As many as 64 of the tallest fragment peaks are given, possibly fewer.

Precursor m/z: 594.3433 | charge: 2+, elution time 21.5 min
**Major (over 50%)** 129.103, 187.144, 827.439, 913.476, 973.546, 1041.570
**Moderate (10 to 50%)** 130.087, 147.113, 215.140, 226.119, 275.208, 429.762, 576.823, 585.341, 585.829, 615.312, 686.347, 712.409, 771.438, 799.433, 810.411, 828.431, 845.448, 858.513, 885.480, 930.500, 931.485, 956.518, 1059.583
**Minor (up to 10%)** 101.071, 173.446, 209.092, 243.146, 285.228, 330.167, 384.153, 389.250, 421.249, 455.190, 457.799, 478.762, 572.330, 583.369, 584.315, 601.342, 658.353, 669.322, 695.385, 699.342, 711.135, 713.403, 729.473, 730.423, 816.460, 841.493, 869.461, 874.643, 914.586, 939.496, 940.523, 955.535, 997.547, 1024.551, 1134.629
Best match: TIDERAINKK
Conf.: 0.99
Modified residues: none | Molecular formula: C50H90N16O17 | Error: +4.3 ppm | Share of listed intensity explained: 67% | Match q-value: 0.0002 | Measured neutral mass: 1186.672 Da | Order taken from the database: T1-I2
Peak assignments: 129.103 is y1-H2O+, 130.087 is y1-NH3+, 147.113 is y1+, 187.144 is a2+, 215.140 is b2+, 243.146 is NK internal, 275.208 is y2+, 330.167 is b3+, 389.250 is y3+, 421.249 is y7-NH3++, 429.762 is y7++, 478.762 is y8-NH3++, 585.341 is p-H2O++, 585.829 is p-NH3++, 615.312 is b5+, 658.353 is a6+, 669.322 is b6-NH3+, 686.347 is b6+, 729.473 is y6+, 771.438 is a7+, 799.433 is b7+, 841.493 is y7-NH3+, 858.513 is y7+, 885.480 is a8+, 913.476 is b8+, 955.535 is y8-H2O+, 956.518 is y8-NH3+, 973.546 is y8+, 1024.551 is b9-NH3+, 1041.570 is b9+

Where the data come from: Taxon: Homo sapiens. The peptides under study were measured in the absence of a protease digestion step. The peptides were measured on Orbitrap Fusion.